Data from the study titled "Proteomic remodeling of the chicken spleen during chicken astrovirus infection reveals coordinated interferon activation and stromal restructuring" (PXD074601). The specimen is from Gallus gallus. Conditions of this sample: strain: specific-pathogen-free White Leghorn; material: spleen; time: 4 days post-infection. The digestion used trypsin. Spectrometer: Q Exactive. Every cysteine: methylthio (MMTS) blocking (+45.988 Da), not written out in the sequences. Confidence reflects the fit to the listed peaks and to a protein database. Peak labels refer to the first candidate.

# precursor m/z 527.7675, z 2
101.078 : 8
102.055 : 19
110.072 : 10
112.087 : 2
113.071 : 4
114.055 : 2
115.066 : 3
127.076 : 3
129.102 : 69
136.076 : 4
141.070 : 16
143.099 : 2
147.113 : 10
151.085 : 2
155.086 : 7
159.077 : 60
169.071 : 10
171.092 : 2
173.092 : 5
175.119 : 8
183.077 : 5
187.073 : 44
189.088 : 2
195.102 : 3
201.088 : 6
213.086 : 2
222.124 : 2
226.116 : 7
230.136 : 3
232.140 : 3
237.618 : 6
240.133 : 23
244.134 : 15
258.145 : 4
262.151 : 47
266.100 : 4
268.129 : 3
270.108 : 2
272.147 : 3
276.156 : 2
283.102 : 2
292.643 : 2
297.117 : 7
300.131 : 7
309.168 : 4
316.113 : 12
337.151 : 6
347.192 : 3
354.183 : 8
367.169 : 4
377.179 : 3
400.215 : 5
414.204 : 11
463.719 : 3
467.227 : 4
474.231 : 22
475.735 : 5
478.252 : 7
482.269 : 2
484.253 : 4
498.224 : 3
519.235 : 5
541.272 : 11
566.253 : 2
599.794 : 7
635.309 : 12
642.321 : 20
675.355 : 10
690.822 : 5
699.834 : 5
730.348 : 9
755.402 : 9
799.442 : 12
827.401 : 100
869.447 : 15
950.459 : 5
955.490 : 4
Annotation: {"147.113": "y1", "276.156": "y2", "347.192": "y3", "484.253": "y4", "541.272": "y5", "642.321": "y6", "755.402": "y7", "869.447": "y8", "300.131": "b3", "129.102": "y1-H2O", "258.145": "y2-H2O", "467.227": "y4-NH3", "283.102": "b3-NH3", "102.055": "imm(E)", "110.072": "imm(H)"}
Rank 1: NANLTGHAEK
Probability correct: 90%
Chemical formula: C43H71N15O16
Theoretical neutral mass: 1053.5203 Da
Mass error: +0.1 ppm
Matched intensity: 24%
Bonds covered: 8 of 9
Taxon: Gallus gallus
Observed mass: 1053.520 Da
Residues the ladder does not order: N1-A2